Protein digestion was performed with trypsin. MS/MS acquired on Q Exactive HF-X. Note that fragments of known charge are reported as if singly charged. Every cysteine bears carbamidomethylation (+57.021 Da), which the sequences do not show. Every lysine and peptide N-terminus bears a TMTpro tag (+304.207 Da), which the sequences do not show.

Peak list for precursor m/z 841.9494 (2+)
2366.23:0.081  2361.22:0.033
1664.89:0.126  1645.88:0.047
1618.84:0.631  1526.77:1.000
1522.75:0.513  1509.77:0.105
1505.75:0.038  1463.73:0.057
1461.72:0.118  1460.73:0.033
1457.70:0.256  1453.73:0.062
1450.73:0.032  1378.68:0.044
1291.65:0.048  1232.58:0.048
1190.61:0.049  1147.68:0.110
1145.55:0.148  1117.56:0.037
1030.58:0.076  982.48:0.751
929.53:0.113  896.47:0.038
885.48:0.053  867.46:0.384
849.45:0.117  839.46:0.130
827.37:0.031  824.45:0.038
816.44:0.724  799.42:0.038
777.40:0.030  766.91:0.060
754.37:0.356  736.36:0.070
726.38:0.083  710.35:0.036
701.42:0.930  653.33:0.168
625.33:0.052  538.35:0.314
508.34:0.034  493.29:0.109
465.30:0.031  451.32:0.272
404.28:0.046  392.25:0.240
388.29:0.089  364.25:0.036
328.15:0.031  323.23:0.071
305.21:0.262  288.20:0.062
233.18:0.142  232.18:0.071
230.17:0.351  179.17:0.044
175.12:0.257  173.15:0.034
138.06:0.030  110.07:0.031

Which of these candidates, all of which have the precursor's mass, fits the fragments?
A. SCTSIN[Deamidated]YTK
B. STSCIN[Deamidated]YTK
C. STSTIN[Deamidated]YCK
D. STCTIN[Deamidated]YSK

The answer is D, STCTIN[Deamidated]YSK.

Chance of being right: 0.99
Identified fragments: intact tag (305.21), a1 (364.25), b1 (392.25), y1 (451.32), a2 (465.30), b2 (493.29), y2 (538.35), a3 (625.33), b3 (653.33), y3 (701.42), a4 (726.38), b4-H2O (736.36), b4 (754.37), y4-NH3 (799.42), y4 (816.44), a5 (839.46), b5-H2O (849.45), b5 (867.46), y5 (929.53), b6 (982.48), y6 (1030.58), a7 (1117.56), b7 (1145.55), y7 (1190.61), b8 (1232.58), y8 (1291.65)